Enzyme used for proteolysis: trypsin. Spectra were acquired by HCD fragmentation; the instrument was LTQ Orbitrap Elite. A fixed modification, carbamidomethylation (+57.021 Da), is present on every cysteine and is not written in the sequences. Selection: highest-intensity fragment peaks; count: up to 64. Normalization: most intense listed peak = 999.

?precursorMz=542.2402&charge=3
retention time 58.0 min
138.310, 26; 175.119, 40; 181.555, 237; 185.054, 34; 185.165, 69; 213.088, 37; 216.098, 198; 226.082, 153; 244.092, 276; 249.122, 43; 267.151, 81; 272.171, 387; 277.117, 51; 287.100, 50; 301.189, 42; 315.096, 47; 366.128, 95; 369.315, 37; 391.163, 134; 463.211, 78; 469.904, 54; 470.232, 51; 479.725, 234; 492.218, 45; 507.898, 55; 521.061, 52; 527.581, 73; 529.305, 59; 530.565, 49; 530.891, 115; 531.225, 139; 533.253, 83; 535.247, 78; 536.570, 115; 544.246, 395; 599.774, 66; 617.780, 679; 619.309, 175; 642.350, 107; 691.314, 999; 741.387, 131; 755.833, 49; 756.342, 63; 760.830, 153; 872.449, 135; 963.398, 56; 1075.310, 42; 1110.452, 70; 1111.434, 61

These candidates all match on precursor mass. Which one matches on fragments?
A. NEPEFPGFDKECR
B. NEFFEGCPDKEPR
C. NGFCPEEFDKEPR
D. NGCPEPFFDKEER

B

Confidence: 0.99
Fragment assignments: 175.119: y1, 272.171: y2, 529.305: y4, 741.387: y6, 479.725: y8 2+, 544.246: y9 2+, 617.780: y10 2+, 691.314: y11 2+, 755.833: y12 2+, 244.092: b2, 391.163: b3, 535.247: y9-H2O 2+, 226.082: b2-H2O, 216.098: a2, 536.570: precursor-NH3 3+, 213.088: PD internal, 249.122: EF-CO internal, 277.117: EF internal